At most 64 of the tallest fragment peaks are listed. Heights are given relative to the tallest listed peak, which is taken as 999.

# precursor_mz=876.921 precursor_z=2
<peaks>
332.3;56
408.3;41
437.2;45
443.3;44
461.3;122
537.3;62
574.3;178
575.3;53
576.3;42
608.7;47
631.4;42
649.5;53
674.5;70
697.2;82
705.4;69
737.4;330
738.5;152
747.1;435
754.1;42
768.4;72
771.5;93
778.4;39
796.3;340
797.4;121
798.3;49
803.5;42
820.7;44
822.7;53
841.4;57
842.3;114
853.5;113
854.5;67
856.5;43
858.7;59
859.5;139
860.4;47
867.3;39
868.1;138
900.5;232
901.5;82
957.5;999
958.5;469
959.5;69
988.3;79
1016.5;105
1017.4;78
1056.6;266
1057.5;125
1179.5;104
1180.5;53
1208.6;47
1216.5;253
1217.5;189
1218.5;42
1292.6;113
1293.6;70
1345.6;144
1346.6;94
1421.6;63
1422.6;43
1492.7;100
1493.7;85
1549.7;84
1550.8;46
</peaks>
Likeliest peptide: FLFEC(cam)VGYYLEQGK
Certainty: confident
Modified residues: carbamidomethylation on C5 | Molecular formula: C83H117N17O23S | Monoisotopic mass: 1751.8229 Da | Intensity explained: 83% | Observed mass: 1751.827 Da | Order taken from the database: G13-K14
Fragment ions:
y3 332.3
b3 408.3
y4-H2O 443.3
y4 461.3
b4 537.3
y5 574.3
y5 iso1 575.3
y10^2 608.7
b5 697.2
y6 737.4
y6 iso1 738.5
y12^2 747.1
a6 768.4
b6-H2O 778.4
b6 796.3
b6 iso1 797.4
y13^2 803.5
b7 853.5
b7 iso1 854.5
prec-H2O^2 868.1
y7 900.5
y7 iso1 901.5
y8 957.5
y8 iso1 958.5
b8 1016.5
b8 iso1 1017.4
y9 1056.6
y9 iso1 1057.5
b9 1179.5
b9 iso1 1180.5
y10 1216.5
y10 iso1 1217.5
b10 1292.6
b10 iso1 1293.6
y11 1345.6
y11 iso1 1346.6
b11 1421.6
b11 iso1 1422.6
y12 1492.7
y12 iso1 1493.7
b12 1549.7
b12 iso1 1550.8

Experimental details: The sample comes from Magallana gigas. Recorded for this sample: material: gill mitochondria; extract: phosphoprotein-enriched mitochondrial proteins. Enzyme used for proteolysis: trypsin. Fragment masses are of low resolution, good to about 0.5 m/z.